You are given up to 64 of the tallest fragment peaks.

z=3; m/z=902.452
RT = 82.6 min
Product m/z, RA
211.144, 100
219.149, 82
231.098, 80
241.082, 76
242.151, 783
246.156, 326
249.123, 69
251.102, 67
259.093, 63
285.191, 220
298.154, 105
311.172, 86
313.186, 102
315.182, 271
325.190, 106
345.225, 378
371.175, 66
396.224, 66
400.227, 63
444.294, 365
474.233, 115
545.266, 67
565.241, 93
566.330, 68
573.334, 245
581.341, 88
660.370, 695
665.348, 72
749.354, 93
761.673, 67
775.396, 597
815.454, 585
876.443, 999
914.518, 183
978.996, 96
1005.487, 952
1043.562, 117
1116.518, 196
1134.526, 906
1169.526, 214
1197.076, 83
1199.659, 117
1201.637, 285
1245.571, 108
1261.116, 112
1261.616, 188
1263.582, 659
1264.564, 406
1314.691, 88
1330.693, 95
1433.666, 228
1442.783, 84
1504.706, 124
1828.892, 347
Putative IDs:
#1 ALGASYWKPVQAGLEEETDSEVVAR | 99%
Modifications: none | Molecular formula: C119H185N31O41 | Cleavages seen: 18 of 24 | Protein's organism: Paracoccus denitrificans | Stretches of unproven order: A1-L2, S5-W7, P9-Q11, A24-R25
Interpreted peaks:
- 246.156: y2
- 345.225: y3
- 444.294: y4
- 573.334: y5
- 660.370: y6
- 775.396: y7
- 876.443: y8
- 1005.487: y9
- 1134.526: y10
- 1263.582: y11
- 1433.666: y13
- 1504.706: y14
- 1828.892: y17
- 978.996: y18(2+)
- 1197.076: y21(2+)
- 1261.116: y23(2+)
- 242.151: b3
- 313.186: b4
- 749.354: b7
- 1201.637: b11
- 665.348: b13(2+)
- 1442.783: b14
- 1116.518: y10-H2O
- 1245.571: y11-H2O
- 545.266: b6-H2O
- 285.191: a4
- 231.098: int(ET)
- 241.082: int(EE-H2O)
- 251.102: int(SY)
- 259.093: int(EE)
- 315.182: int(WK)
- 325.190: int(PVQ)
- 396.224: int(PVQA)
- 566.330: int(PVQAGL)
- 1261.616: y23(2+) iso1

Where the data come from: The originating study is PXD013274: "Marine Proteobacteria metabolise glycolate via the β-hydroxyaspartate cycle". Species of origin: Paracoccus denitrificans PD1222. Conditions of this sample: strain: PD1222; material: cells; time: mid-exponential phase; extract: SDS lysate, tryptic peptides (SP3). Proteolytic enzyme: trypsin. Data acquired on Q Exactive.